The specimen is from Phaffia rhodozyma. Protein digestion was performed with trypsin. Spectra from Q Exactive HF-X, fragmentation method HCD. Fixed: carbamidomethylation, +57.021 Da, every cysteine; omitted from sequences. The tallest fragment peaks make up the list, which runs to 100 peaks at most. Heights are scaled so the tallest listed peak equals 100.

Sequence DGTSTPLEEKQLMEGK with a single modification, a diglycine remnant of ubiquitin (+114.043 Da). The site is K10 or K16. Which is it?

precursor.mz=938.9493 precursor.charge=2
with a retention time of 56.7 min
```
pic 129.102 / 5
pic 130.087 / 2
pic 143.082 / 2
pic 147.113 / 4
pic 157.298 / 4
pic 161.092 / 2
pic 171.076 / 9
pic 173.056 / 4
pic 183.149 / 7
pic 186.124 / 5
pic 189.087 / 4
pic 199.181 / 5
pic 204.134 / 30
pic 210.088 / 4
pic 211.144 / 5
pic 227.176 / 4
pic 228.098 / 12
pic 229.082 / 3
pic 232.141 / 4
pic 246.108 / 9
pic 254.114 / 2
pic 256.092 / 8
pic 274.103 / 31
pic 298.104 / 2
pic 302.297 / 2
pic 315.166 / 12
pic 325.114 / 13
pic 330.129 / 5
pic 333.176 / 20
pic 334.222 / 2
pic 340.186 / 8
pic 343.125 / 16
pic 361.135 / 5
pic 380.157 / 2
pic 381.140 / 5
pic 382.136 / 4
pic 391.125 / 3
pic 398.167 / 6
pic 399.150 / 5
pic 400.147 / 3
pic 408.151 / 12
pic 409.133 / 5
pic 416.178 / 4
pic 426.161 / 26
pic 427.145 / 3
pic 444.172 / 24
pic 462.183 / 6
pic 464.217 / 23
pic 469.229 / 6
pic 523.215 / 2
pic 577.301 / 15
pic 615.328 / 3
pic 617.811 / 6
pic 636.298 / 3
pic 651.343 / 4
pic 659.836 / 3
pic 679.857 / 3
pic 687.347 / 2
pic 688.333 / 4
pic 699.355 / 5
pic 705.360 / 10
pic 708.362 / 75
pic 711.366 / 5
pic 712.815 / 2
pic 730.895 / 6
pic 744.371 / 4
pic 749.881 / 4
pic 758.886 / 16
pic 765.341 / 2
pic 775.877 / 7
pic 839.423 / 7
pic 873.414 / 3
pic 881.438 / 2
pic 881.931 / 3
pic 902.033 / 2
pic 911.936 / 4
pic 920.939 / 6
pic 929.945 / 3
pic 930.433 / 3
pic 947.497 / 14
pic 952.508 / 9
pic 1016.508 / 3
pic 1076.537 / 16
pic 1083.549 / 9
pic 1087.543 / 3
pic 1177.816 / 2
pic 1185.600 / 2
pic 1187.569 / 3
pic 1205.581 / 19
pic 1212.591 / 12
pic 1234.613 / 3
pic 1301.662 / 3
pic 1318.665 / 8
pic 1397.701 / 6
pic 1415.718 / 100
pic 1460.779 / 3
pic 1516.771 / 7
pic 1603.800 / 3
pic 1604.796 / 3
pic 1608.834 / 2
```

The site that agrees with y2 at 204.134, y3 at 333.176 and y4 at 464.217 is K10 and not K16. DGTSTPLEEK[GG]QLMEGK, with K10 as the site.

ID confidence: 99%
Peak annotations: 147.113 y1, 204.134 y2, 333.176 y3, 464.217 y4, 577.301 y5, 705.360 y6, 947.497 y7, 1076.537 y8, 1205.581 y9, 1318.665 y10, 659.836 y10++, 1415.718 y11, 708.362 y11++, 1516.771 y12, 758.886 y12++, 1603.800 y13, 881.438 y15++, 173.056 b2, 274.103 b3, 361.135 b4, 462.183 b5, 129.102 y1-H2O, 130.087 y1-NH3, 186.124 y2-H2O, 315.166 y3-H2O, 687.347 y6-H2O, 688.333 y6-NH3, 1187.569 y9-H2O, 1397.701 y11-H2O, 699.355 y11-H2O++, 749.881 y12-H2O++, 256.092 b3-H2O, 343.125 b4-H2O, 444.172 b5-H2O, 246.108 a3, 929.945 prec-H2O++, 930.433 prec-NH3++, 161.092 internal TS-CO, 171.076 internal TS-H2O, 183.149 internal PL-CO, 189.087 internal TS, 211.144 internal PL, 340.186 internal PLE, 469.229 internal PLEE, 615.328 internal K[GG]QLM, 711.366 internal PLEEK[GG], 839.423 internal PLEEK[GG]Q, 1604.796 y13 isotope